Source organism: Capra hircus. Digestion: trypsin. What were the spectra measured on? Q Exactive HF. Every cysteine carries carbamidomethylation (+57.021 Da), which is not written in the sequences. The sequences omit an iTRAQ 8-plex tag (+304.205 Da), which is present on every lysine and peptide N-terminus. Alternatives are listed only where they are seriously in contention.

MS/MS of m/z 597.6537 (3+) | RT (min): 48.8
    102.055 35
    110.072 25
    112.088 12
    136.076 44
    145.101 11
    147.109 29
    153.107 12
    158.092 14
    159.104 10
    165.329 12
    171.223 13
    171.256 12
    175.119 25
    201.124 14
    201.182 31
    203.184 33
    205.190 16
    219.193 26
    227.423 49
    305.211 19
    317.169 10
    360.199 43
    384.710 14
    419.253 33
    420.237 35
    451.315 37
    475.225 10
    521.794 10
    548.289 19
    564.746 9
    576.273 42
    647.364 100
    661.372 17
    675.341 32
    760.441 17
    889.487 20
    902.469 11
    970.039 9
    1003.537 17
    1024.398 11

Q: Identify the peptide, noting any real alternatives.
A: NLDLENLVTDANR (0.99)

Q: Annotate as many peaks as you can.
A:
b(3) 647.364
y(3) 360.199
y(5) 576.273
imm(E) 102.055
b(1) 419.253
y(6) 675.341
y(1) 175.119
b(5) 889.487
cleaved tag 305.211
b(6) 1003.537
b(4) 760.441
y(1)-NH3 158.092
imm(R-NH3) 112.088
y(8) 902.469
y(4) 475.225

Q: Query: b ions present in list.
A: b1, b3, b4, b5 and b6.

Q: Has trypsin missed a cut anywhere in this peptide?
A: Zero missed sites.

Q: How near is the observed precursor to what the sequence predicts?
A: Error -4.7 ppm vs. calculated m/z 597.6565.

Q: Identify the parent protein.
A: Coatomer subunit gamma (A0A8C2XYG0), residues 488 to 500 (other genes whose proteins hold it: 1).